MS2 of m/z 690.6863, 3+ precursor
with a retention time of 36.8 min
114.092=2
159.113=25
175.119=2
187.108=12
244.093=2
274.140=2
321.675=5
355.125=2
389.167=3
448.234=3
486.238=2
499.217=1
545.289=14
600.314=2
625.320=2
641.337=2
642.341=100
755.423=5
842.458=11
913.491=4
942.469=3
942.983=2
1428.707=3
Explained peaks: 159.113 a2; 175.119 y1; 187.108 b2; 244.093 internal QD; 274.140 b3; 321.675 y6^2; 389.167 b4; 448.234 y4; 499.217 b6-H2O; 545.289 y5; 625.320 y6-NH3; 642.341 y6; 755.423 y7; 842.458 y8; 913.491 y9; 942.469 y18^2; 1428.707 b14
Suggested sequence: SVSN[+0.9840]GALRQDQASLPPAMAR (98%)
Molecular formula: C85H144N28O30S
Theoretical neutral mass: 2069.0324 Da
Intensity explained: 94%
Bonds covered: 10 of 19
Organism: Homo sapiens
Neutral mass: 2069.037 Da
Residues the ladder does not order: S1-V2, G5-Q11, A17-A19

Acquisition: In terms of species, the sample is from Homo sapiens. The proteins underwent trypsin digestion. Fragmentation: HCD.